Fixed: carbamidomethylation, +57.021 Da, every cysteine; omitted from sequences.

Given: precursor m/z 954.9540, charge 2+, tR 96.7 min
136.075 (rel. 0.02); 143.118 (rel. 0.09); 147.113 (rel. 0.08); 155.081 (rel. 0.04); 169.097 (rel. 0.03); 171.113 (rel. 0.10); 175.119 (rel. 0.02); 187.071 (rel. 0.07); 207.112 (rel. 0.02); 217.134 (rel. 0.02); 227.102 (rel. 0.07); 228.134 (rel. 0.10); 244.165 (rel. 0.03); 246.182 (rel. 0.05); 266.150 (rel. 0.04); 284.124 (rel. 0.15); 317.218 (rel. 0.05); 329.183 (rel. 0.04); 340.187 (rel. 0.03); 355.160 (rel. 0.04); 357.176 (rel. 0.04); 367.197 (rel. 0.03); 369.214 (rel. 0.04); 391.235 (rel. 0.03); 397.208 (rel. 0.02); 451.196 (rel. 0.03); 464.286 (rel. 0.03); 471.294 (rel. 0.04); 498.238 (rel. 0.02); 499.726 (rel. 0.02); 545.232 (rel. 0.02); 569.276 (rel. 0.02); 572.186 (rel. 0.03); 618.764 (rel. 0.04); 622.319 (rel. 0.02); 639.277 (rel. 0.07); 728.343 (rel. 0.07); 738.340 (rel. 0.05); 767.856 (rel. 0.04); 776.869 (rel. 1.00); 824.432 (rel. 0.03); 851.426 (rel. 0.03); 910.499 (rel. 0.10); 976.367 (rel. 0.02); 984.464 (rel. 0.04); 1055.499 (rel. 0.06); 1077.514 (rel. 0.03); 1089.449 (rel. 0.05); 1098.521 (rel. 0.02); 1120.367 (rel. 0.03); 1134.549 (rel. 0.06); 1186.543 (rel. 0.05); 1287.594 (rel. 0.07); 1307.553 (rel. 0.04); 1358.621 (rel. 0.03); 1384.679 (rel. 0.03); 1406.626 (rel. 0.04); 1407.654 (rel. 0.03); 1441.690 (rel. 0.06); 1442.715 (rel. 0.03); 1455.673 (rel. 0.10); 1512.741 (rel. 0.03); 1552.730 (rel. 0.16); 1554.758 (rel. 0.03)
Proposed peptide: AVGEPPATMACSCLFAVK
Confidence in the match: 99%
Alternative assignments: none close
Chemical formula: C82H133N21O25S3; Explained intensity: 68%; Bond coverage: 14 of 17; Order taken from the database: A1-V2, S12-L14
Assigned peaks: a2+ 143.118; y1+ 147.113; PA internal 169.097; b2+ 171.113; GE internal 187.071; EP internal 227.102; b3+ 228.134; y2+ 246.182; PPA internal 266.150; GEP internal 284.124; y3+ 317.218; a4+ 329.183; b4+ 357.176; PPAT internal 367.197; y4+ 464.286; PPATM internal 498.238; PPATMA internal 569.276; b7+ 622.319; y13++ 728.343; y14++ 776.869; y7+ 824.432; y8+ 984.464; y9+ 1055.499; y10+ 1186.543; y11+ 1287.594; y12+ 1358.621; y13+ 1455.673; y14+ 1552.730

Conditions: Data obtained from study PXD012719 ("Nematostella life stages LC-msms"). Source organism: Nematostella vectensis. Digestion was done with trypsin. The peptide ions were fragmented by HCD; the mass spectrometer was Q Exactive.